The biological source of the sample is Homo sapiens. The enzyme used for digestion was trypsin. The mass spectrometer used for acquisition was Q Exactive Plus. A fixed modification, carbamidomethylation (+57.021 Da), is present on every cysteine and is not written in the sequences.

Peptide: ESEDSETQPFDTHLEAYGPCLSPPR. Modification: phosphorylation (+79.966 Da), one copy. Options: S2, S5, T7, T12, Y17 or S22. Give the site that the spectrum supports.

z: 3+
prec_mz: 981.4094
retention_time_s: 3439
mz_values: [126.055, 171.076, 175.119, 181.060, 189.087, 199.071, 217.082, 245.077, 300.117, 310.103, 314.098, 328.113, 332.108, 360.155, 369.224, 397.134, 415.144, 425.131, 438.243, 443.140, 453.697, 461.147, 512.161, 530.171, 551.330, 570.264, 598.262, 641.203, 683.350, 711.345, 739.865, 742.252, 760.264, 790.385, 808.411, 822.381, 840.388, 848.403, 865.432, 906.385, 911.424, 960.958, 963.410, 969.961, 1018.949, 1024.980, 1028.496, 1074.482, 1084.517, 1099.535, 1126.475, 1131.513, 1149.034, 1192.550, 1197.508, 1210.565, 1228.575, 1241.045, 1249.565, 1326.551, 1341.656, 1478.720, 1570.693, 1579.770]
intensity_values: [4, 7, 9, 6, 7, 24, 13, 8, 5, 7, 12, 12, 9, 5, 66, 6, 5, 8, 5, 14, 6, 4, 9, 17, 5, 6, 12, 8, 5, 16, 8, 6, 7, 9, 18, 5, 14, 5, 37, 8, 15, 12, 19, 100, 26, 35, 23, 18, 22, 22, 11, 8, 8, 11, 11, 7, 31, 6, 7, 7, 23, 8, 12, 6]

S22, not Y17, is consistent with y7^2+ at 453.697, y7 at 906.385 and y8 at 963.410. With the modification on S22 there is a fit to y8 at 963.410, y9 at 1126.475 and y10 at 1197.508; with it on T12 there is not. Placement on S22 fits y8 at 963.410, y17^2+ at 1018.949 and y10 at 1197.508; placement on T7 does not. The modification sits at S22, so the peptide is ESEDSETQPFDTHLEAYGPCLS(ph)PPR.

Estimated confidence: 0.99
Matched peaks: y1 175.12, a2 189.09, b2-H2O 199.07, b2 217.08, ED internal 245.08, SED-H2O internal 314.10, b3-H2O 328.11, SED internal 332.11, PFD internal 360.16, y3 369.22, y4-H3PO4 438.24, b4-H2O 443.14, y7^2+ 453.70, b4 461.15, b5-H2O 530.17, y5-H3PO4 551.33, PFDTH internal 598.26, PFDTHL internal 711.35, y13-H3PO4^2+ 739.87, b7-H2O 760.26, y14-H3PO4^2+ 790.39, y7-H3PO4 808.41, y8-H3PO4 865.43, y7 906.39, y8 963.41, y17-H3PO4^2+ 969.96, y17^2+ 1018.95, y9-H3PO4 1028.50, y19-H3PO4^2+ 1084.52, y10-H3PO4 1099.54, y9 1126.48, y20-H3PO4^2+ 1149.03, y21-H3PO4^2+ 1192.55, y10 1197.51, y11-H3PO4 1228.58, y11 1326.55, y12-H3PO4 1341.66, y13-H3PO4 1478.72, y14-H3PO4 1579.77